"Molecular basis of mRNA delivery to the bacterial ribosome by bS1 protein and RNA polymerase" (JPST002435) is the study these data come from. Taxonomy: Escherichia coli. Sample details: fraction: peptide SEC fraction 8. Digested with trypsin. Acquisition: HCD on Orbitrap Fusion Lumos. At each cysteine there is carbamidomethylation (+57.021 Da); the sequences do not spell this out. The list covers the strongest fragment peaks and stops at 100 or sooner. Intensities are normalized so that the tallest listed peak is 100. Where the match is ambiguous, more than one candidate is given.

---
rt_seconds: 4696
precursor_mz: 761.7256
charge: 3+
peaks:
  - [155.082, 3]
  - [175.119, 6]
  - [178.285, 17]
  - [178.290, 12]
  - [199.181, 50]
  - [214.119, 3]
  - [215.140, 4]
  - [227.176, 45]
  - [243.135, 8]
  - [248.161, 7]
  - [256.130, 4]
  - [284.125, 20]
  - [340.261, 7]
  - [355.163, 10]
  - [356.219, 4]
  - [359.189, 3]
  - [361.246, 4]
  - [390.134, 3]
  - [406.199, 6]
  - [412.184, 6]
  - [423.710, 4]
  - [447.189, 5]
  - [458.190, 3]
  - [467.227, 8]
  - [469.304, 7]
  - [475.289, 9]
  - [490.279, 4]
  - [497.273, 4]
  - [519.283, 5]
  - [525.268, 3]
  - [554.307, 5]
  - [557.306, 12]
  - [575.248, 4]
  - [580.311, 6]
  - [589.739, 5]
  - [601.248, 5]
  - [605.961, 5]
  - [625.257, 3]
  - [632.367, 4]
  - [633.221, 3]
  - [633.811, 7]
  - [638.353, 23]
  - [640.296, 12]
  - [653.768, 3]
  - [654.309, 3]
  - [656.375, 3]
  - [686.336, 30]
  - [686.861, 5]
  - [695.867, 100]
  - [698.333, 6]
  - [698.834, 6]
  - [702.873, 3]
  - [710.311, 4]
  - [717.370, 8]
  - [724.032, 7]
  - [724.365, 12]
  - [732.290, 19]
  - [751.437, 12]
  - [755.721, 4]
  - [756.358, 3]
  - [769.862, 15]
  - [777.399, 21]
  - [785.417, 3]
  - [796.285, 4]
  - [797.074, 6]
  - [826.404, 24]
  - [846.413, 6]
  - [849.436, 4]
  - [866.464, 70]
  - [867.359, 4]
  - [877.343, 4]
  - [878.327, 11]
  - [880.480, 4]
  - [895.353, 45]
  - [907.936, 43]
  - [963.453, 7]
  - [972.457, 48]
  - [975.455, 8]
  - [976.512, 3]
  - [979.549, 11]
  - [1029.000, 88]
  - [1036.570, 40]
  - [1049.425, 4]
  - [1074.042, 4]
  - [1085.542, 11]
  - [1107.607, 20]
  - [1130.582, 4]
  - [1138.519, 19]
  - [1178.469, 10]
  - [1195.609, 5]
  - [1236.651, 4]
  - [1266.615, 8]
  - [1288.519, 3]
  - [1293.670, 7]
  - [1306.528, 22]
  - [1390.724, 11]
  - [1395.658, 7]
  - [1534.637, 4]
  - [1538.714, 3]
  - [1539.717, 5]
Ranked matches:
1) LLLEYLE[+14.0157]EKYEEHLYER: strong, 90%
Mods: methylation on E7; Precursor error: +3.5 ppm; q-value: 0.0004
Ions assigned: y1 = 175.119, a2 = 199.181, b2 = 227.176, b3 = 340.261, internal-LLE = 356.219, y5(2+) = 359.189, internal-LEY = 406.199, y6(2+) = 423.710, y3 = 467.227, b4 = 469.304, internal-LLEY = 519.283, y4 = 580.311, b5 = 632.367, y9(2+) = 633.811, y15(3+) = 686.336, y10(2+) = 698.333, y10(2+) isotope = 698.834, y5 = 717.370, y16(3+) = 724.032, y16(3+) isotope = 724.365, precursor-18(3+) = 755.721, y11(2+) = 769.862, y12(2+) = 826.404, y6 = 846.413, y13(2+) = 907.936, y14-18(2+) = 963.453, y14(2+) = 972.457, y7 = 975.455, y15(2+) = 1029.000, y16(2+) = 1085.542, y8 = 1138.519, y9 = 1266.615, y10 = 1395.658, y11 = 1538.714, y11 isotope = 1539.717